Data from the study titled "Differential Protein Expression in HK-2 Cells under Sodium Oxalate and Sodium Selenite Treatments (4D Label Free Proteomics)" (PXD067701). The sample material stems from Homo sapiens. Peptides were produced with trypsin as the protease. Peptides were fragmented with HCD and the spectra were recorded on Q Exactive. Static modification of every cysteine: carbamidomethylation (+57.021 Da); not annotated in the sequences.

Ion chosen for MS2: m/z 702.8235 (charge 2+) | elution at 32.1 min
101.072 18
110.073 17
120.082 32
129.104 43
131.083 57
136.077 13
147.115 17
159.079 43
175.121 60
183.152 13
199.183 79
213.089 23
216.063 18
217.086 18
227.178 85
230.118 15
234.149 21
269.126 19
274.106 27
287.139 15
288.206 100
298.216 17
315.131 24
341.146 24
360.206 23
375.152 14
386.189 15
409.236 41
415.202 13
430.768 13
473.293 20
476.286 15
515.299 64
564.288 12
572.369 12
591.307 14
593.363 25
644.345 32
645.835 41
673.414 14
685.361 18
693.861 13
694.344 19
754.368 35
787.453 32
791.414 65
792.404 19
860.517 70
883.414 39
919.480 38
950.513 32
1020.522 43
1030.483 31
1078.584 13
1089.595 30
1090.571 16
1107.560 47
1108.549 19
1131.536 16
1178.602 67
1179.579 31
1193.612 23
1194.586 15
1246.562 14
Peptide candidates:
* TGDTFTYEDVEK (confidence 75%)
Neutral mass: 1403.632 Da
Identified fragments: 147.115 y1, 883.414 y7, 1030.483 y8, 1131.536 y9, 1246.562 y10, 159.079 b2, 274.106 b3, 375.152 b4, 129.104 y1-18, 131.083 a2, 120.082 immonium F, 136.077 immonium Y